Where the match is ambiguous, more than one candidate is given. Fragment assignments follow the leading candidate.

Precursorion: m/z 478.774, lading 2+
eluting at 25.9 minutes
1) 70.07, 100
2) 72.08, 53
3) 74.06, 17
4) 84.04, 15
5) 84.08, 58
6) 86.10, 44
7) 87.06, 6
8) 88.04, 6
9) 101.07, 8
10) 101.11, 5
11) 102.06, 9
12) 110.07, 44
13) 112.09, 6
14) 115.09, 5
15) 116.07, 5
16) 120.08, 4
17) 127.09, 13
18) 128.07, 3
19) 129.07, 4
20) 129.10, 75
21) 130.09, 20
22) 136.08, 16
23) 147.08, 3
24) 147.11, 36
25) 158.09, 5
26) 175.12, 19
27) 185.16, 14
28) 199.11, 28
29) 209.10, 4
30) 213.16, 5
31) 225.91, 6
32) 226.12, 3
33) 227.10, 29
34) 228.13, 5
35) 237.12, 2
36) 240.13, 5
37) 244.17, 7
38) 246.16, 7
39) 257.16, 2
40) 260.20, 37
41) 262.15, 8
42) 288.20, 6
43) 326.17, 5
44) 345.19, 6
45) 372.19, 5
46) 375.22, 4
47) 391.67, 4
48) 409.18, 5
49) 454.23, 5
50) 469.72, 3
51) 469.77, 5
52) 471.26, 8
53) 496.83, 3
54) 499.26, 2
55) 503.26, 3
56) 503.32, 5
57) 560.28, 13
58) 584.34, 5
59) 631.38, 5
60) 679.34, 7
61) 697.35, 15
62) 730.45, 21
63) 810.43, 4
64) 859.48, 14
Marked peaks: y1 +K 147.11; y2 +I 260.20; y3 +D 375.22; y4 +K 503.32; y5 +Q 631.38; y6 +V 730.45; y7 +E 859.48; b2 +PE 227.10; b3 +V 326.17; b4 +Q 454.23; b6 +KD 697.35; b7 +I 810.43; y1-H2O 129.10; y1-NH3 130.09; b6-H2O 679.34; a2 199.11; parent-H2O^2+ 469.77; internal VQ 228.13; internal QK 257.16; internal QKD 372.19; internal VQKD 471.26; imm P 70.07; imm V 72.08; imm E-H2O 84.04; imm K-NH3 84.08; imm L/I 86.10; imm D 88.04; imm Q 101.07; imm K 101.11; imm E 102.06
Top hit: PEVQKDIK (confident, 99%)
Modified residues: none; Elemental formula: C42H73N11O14; Explained intensity: 71%; Cleavages seen: 7 of 7; Protein: Stress-70 protein, mitochondrial (HSPA9, P38646); Species: Homo sapiens; Observed mass: 955.533 Da; Termini: one end was not made by the enzyme; Order not fixed by the main ion series: none

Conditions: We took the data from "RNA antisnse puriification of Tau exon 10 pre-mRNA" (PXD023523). Taxonomy: Homo sapiens. Recorded for this sample: strain: SH-SY5Y; material: cells; genotype: stably expressing Tau minigene; treatment: GAPDH mRNA probe pull-down (control); extract: RNA antisense purification after UV crosslinking. Proteolytic enzyme: trypsin. Fragmentation was carried out by HCD, with Q Exactive HF as the instrument.